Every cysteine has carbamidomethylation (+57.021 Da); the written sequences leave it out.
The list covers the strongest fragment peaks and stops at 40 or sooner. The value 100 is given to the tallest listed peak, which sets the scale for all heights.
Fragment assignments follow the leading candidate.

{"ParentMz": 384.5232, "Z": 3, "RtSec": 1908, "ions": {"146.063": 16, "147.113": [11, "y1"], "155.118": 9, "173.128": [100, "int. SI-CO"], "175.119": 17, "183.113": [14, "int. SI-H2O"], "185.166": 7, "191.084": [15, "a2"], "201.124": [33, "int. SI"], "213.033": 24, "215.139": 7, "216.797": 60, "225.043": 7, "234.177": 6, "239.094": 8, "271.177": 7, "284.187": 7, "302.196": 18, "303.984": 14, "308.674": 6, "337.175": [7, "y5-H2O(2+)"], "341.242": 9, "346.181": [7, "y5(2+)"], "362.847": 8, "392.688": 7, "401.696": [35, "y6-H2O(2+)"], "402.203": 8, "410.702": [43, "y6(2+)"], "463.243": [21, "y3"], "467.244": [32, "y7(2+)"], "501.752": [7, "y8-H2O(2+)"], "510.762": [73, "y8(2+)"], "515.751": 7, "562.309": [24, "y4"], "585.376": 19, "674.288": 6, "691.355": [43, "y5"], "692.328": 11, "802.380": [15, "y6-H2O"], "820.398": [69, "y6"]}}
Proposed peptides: {"MSIEEVCRK": "very high, 99%"}
PTMs: only the fixed ones; Molecular formula: C46H82N14O16S2; Calculated mass: 1150.5475 Da; Bonds covered: 7 of 8; Protein: Sodium/potassium-transporting ATPase subunit alpha (atp1a3a, Q6P271); Residues: 46-54; Observed mass: 1150.548 Da; Order not fixed by the main ion series: C7-R8

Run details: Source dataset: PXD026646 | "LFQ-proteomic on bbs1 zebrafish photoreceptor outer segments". The material is from Danio rerio. Recorded for this sample: material: photoreceptor outer segments (retina); genotype: bbs1 knockout; time: adult, 5 months; extract: sucrose gradient enriched outer segments. The protease here was trypsin. Acquisition: HCD on Q Exactive HF.